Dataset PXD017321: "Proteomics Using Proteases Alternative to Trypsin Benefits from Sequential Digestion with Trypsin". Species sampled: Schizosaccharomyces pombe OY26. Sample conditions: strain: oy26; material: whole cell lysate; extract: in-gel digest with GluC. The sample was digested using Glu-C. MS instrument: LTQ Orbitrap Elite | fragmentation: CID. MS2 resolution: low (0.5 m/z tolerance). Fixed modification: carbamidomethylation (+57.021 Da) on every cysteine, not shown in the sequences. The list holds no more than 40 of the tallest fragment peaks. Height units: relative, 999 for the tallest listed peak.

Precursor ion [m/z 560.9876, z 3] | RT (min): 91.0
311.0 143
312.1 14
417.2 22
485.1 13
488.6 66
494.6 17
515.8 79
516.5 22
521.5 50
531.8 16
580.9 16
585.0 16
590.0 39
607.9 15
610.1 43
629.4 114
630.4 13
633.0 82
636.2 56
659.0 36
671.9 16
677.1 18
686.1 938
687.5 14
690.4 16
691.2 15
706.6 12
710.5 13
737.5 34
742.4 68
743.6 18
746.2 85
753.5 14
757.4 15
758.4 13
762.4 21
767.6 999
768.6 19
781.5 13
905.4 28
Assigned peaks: y2+ (311.0) | y12++ (633.0) | b3+ (417.2) | b4+ (516.5) | b5+ (629.4) | b13++ (686.1) | b14++ (767.6) | b5+ isotope (630.4)
Match: IFRVLKPGGVFGVYE
Chance of being right: 0.99
Modifications: none | Molecular formula: C82H125N19O19 | Calculated mass: 1679.9399 Da | Precursor mass error: +0.6 ppm | Explained intensity: 72% | Backbone bonds with an ion: 5 of 14 | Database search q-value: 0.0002 | Protein: Sterol 24-C-methyltransferase erg6 (erg6, O14321) | Location: 215-229 | Taxon: Schizosaccharomyces pombe | Observed mass: 1679.941 Da | Residues the ladder does not order: I1-R3, K6-V13